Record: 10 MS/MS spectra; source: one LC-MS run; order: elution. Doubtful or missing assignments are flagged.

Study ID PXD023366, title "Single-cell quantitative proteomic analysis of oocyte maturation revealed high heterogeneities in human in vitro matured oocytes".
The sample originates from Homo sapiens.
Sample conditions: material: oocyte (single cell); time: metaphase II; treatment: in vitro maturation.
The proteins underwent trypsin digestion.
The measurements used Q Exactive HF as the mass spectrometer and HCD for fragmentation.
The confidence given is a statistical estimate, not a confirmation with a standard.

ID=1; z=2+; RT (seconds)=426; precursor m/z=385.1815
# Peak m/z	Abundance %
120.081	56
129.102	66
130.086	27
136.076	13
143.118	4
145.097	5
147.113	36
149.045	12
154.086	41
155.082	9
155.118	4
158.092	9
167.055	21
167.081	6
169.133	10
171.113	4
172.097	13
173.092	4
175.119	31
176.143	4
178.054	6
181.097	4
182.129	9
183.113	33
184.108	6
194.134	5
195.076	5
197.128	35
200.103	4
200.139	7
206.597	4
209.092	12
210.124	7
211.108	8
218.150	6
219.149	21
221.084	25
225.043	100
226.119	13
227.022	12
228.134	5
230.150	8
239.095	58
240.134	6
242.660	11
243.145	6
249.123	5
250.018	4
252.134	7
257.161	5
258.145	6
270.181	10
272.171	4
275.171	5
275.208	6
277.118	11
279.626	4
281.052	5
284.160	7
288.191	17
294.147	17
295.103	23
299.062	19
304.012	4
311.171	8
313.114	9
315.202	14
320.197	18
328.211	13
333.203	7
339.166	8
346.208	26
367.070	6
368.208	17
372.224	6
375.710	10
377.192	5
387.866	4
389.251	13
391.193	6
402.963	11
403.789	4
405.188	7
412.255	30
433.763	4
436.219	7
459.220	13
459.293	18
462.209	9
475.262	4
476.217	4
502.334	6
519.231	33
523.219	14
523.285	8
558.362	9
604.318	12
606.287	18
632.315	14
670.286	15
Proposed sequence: VASM(ox)AFQ [55%]
Neutral mass: 768.348 Da
Peak identities:
  294.15 y2
  670.29 y6
  171.11 b2
  258.15 b3
  476.22 b5
  277.12 y2-NH3
  606.29 y6-CH4SO
  240.13 b3-H2O
  143.12 a2
  230.15 a3
  120.08 F immonium

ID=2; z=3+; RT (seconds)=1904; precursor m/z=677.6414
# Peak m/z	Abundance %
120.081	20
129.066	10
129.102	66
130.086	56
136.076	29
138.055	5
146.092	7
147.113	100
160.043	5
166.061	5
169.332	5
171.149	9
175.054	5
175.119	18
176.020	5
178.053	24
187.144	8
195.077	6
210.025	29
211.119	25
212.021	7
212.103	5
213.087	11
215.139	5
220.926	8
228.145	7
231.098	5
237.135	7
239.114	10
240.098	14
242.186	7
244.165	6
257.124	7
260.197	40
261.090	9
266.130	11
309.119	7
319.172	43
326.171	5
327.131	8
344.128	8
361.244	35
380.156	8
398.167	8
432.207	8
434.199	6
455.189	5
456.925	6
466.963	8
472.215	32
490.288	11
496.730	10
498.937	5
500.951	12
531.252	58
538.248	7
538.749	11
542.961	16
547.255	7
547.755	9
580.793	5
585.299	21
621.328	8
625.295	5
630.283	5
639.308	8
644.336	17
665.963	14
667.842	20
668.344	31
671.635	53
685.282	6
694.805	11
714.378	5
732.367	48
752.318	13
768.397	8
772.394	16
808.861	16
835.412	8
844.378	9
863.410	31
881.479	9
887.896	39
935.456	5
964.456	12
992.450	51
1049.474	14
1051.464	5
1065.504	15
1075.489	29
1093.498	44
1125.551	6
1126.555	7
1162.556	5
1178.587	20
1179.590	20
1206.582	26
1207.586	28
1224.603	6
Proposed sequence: QQSALDESNTYQLPDGSR + a sodium ion in place of a proton (+21.982 Da) (site open) [90%]
Protein match: Actin-like protein 8 (ACTL8, Q9H568) | Protein positions: 228-245 | Neutral mass: 2029.902 Da
Peak identities:
  175.12 y1
  319.17 y3
  434.20 y4
  531.25 y5
  266.13 y5^2
  644.34 y6
  772.39 y7
  935.46 y8
  694.81 y12^2
  752.32 y13^2
  808.86 y14^2
  844.38 y15^2
  887.90 y16^2
  257.12 b2
  239.11 b2-H2O
  240.10 b2-NH3
  327.13 b3-NH3
  398.17 b4-NH3
  625.30 b6-H2O
  671.64 precursor-H2O^3
  326.17 internal LPD
  136.08 Y immonium

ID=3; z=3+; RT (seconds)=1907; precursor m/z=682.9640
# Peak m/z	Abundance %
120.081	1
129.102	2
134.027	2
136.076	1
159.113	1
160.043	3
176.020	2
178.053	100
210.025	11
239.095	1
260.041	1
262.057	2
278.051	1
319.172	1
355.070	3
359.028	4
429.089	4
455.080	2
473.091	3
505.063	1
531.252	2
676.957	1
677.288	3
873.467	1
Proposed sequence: QQSALDESNTYQLPDGSR with a potassium ion in place of a proton (+37.956 Da) (unlocalised) [35%]
Neutral mass: 2045.870 Da
Peak identities:
  319.17 y3
  531.25 y5
  676.96 precursor-H2O^3
  677.29 precursor-NH3^3
  136.08 Y immonium

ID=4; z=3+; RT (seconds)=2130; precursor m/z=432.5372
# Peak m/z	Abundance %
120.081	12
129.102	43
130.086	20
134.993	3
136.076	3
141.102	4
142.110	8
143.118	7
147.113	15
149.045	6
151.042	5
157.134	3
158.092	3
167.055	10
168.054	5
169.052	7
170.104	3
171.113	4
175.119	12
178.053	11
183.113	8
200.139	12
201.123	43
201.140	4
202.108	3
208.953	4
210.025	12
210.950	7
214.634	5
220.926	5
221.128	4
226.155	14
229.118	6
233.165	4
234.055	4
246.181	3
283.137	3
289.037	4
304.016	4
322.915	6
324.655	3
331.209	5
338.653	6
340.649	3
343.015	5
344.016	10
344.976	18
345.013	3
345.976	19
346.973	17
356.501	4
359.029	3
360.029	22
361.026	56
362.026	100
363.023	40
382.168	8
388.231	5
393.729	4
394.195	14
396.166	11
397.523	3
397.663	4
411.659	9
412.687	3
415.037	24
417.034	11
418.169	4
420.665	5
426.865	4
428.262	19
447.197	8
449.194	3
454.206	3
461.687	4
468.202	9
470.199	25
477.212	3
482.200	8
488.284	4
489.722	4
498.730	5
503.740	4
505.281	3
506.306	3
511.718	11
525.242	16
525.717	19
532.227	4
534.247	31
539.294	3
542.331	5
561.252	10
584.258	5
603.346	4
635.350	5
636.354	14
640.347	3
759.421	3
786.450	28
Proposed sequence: DLAVAGPEMQVK with a calcium ion in place of two protons (+37.947 Da) (unlocalised) [35%]
Neutral mass: 1294.590 Da
Peak identities:
  147.11 y1
  246.18 y2
  505.28 y4
  449.19 y8^2
  498.73 y9^2
  534.25 y10^2
  356.50 y10^3
  394.20 y11^3
  229.12 b2
  129.10 y1-H2O
  130.09 y1-NH3
  489.72 y9-H2O^2
  525.24 y10-H2O^2
  201.12 a2
  426.87 precursor-NH3^3

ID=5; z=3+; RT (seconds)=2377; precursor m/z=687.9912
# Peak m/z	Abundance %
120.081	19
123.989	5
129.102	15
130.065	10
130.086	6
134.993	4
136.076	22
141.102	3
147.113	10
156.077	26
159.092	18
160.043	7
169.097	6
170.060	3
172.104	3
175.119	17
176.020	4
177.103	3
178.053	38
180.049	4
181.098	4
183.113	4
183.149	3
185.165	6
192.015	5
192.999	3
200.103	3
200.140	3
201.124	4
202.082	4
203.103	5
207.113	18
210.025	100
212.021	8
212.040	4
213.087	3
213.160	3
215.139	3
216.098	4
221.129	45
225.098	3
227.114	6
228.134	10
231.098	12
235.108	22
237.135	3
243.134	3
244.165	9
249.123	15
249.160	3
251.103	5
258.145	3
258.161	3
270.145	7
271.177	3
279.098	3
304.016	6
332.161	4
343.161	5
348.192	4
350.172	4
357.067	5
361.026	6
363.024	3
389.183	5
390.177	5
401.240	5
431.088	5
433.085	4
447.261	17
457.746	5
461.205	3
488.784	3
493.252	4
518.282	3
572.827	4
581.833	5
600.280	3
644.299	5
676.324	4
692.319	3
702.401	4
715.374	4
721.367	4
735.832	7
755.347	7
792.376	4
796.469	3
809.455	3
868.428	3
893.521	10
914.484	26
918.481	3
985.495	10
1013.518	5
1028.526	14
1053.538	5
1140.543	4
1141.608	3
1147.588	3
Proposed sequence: TFTELSNENSALHEVYAH [99%]
Elemental formula: C90H132N24O32 | Protein match: Wee1-like protein kinase 2 (WEE2, P0C1S8) | Protein positions: 246-263 | Neutral mass: 2060.952 Da | Cleavage: one end was not made by the enzyme
Peak identities:
  156.08 y1
  227.11 y2
  390.18 y3
  755.35 y6
  868.43 y7
  1140.54 y10
  692.32 y12^2
  735.83 y13^2
  792.38 y14^2
  249.12 b2
  350.17 b3
  600.28 y5-H2O
  332.16 b3-H2O
  461.21 b4-H2O
  221.13 a2
  120.08 F immonium
  136.08 Y immonium

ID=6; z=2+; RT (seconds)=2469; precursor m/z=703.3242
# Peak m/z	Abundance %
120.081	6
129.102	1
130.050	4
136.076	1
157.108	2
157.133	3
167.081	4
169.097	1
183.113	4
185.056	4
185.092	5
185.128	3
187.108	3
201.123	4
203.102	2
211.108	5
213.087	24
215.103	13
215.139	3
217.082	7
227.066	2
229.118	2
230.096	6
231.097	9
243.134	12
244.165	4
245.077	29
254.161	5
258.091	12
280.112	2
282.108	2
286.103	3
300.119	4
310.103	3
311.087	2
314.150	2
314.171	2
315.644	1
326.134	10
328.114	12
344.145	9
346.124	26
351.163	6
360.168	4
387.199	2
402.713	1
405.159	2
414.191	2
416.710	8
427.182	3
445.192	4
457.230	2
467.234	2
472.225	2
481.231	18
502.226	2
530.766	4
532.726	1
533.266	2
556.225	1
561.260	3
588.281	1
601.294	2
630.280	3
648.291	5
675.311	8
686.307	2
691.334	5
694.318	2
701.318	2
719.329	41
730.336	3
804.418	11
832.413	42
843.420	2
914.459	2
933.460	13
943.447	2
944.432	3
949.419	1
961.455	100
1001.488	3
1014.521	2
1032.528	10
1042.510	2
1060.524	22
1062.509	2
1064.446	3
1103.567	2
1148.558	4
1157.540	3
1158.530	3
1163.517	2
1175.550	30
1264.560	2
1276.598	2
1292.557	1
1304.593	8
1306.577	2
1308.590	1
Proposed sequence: IDIDAEEKSQEE [35%]
Neutral mass: 1404.634 Da
Peak identities:
  405.16 y3
  949.42 y8
  1064.45 y9
  532.73 y9^2
  1292.56 y11
  229.12 b2
  457.23 b4
  914.46 b8
  1001.49 b9
  130.05 y1-H2O
  211.11 b2-H2O
  201.12 a2
  694.32 precursor-H2O^2

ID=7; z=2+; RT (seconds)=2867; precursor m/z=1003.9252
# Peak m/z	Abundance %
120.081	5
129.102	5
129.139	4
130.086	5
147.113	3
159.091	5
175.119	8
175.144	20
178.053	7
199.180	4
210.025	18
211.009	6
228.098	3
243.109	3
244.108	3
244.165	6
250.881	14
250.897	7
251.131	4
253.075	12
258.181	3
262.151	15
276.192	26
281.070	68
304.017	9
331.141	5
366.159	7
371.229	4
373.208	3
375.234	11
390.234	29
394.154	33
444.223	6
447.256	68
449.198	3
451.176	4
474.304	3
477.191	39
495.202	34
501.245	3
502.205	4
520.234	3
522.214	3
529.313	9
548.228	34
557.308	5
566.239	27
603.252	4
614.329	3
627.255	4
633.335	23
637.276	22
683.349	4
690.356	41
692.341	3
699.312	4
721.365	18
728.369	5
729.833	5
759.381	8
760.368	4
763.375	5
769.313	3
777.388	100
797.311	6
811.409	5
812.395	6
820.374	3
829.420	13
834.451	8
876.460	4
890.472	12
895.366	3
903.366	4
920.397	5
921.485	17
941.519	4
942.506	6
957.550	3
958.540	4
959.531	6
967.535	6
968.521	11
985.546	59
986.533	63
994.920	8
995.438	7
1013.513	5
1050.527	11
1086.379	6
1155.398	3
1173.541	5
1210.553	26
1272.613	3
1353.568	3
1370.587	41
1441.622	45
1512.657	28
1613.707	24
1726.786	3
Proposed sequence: C(pyrocam)HLTAAC(cam)C(cam)ESLSC(cam)VISR [40%]
Neutral mass: 2005.836 Da
Peak identities:
  175.12 y1
  262.15 y2
  375.23 y3
  474.30 y4
  721.37 y6
  834.45 y7
  921.49 y8
  1050.53 y9
  1210.55 y10
  1370.59 y11
  1441.62 y12
  1512.66 y13
  1613.71 y14
  1726.79 y15
  281.07 b2
  394.15 b3
  495.20 b4
  566.24 b5
  637.28 b6
  797.31 b7
  1086.38 b9
  1353.57 y11-NH3
  477.19 b4-H2O
  548.23 b5-H2O
  1155.40 b10-H2O
  253.08 a2
  366.16 a3
  769.31 a7
  994.92 precursor-H2O^2

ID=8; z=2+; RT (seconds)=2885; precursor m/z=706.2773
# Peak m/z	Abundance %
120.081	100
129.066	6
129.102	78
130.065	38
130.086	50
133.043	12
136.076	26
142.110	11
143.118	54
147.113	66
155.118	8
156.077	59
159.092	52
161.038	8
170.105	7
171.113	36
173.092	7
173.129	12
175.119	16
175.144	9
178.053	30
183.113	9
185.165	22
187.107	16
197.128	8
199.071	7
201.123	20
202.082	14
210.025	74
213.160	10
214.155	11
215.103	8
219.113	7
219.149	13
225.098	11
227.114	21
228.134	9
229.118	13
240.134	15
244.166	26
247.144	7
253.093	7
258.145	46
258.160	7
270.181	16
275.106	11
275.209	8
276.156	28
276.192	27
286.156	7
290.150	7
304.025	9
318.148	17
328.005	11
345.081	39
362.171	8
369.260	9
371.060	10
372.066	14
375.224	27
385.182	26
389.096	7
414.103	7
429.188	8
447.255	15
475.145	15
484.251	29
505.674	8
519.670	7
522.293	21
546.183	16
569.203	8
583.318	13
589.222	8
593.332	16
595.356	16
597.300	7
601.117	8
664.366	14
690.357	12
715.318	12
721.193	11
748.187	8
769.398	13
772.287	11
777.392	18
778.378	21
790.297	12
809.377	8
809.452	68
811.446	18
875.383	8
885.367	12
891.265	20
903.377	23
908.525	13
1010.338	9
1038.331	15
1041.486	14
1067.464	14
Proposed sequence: AVM(ox)DDFAAFVEK with an iron(III) ion in place of three protons (+52.911 Da) (unlocalised) [90%]
Protein match: Albumin (ALB, P02768) | Protein positions: 570-581 | Neutral mass: 1410.540 Da
Peak identities:
  147.11 y1
  276.16 y2
  375.22 y3
  522.29 y4
  593.33 y5
  664.37 y6
  171.11 b2
  318.15 b3
  601.12 b5
  748.19 b6
  129.10 y1-H2O
  130.09 y1-NH3
  258.15 y2-H2O
  143.12 a2
  290.15 internal FAA
  120.08 F immonium

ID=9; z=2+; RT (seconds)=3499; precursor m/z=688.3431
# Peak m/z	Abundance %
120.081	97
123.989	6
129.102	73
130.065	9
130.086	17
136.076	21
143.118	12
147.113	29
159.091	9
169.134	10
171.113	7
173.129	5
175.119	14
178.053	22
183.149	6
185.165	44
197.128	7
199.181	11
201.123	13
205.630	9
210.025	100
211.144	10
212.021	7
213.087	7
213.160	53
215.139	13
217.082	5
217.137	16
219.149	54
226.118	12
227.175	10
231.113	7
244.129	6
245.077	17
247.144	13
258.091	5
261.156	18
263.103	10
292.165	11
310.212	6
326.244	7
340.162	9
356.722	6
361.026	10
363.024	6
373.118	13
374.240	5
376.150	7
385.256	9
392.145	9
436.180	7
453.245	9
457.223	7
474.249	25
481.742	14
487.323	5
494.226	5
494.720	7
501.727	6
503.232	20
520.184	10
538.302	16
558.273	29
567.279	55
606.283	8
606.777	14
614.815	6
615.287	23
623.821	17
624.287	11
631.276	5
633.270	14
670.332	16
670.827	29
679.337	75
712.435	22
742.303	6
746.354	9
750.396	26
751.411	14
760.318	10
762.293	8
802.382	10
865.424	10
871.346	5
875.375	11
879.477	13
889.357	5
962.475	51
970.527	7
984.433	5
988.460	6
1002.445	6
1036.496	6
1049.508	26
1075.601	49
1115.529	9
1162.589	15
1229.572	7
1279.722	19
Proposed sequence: ELPPGVEELLNK with a calcium ion in place of two protons (+37.947 Da); the site is not settled [90%]
Protein match: Major vault protein (MVP, Q14764) | Protein positions: 418-429 | Neutral mass: 1374.672 Da
Peak identities:
  147.11 y1
  261.16 y2
  374.24 y3
  487.32 y4
  1036.50 y9
  567.28 y10^2
  623.82 y11^2
  760.32 b7
  889.36 b8
  1002.45 b9
  1115.53 b10
  1229.57 b11
  129.10 y1-H2O
  130.09 y1-NH3
  244.13 y2-NH3
  558.27 y10-H2O^2
  614.82 y11-H2O^2
  742.30 b7-H2O
  871.35 b8-H2O
  984.43 b9-H2O
  215.14 a2
  679.34 precursor-H2O^2

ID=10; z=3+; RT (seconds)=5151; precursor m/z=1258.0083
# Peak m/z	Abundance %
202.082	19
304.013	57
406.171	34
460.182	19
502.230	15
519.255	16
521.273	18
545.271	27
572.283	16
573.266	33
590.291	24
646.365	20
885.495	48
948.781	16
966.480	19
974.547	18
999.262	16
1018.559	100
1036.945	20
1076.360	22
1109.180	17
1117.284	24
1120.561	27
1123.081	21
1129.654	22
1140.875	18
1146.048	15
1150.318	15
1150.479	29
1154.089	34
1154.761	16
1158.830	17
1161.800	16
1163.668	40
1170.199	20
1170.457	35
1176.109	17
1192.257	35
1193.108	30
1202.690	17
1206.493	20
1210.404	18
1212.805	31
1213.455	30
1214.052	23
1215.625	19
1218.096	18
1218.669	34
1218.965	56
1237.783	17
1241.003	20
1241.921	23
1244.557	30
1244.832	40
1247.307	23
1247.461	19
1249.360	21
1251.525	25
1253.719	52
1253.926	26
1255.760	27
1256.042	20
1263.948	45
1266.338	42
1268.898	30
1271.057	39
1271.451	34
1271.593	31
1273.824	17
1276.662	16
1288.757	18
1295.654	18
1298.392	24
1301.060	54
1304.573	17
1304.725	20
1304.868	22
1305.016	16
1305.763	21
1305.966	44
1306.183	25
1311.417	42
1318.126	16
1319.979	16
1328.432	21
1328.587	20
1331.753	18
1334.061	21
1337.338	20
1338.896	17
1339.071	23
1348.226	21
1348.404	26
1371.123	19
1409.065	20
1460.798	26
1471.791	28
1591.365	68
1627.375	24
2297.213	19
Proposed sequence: NSFGLAPAAPLQVHAPLSPNQTVEISLPLSTVGSVMK selected as M+1 [80%]; NSFGLAPAAPLQVHAPLSPN(deam)QTVEISLPLSTVGSVMK [5%]
Protein match: AP-1 complex subunit beta-1 (AP1B1, Q10567) | Protein positions: 769-805 | Neutral mass: 3771.003 Da (M+1 peak)
Peak identities (first sequence):
  521.27 y5
  1018.56 y10
  1218.67 y12
  1331.75 y13
  1460.80 y14
  2297.21 y22
  1471.79 y28^2
  1591.37 y31^2
  202.08 b2
  406.17 b4
  519.26 b5
  590.29 b6
  502.23 b5-NH3
  572.28 b6-H2O
  573.27 b6-NH3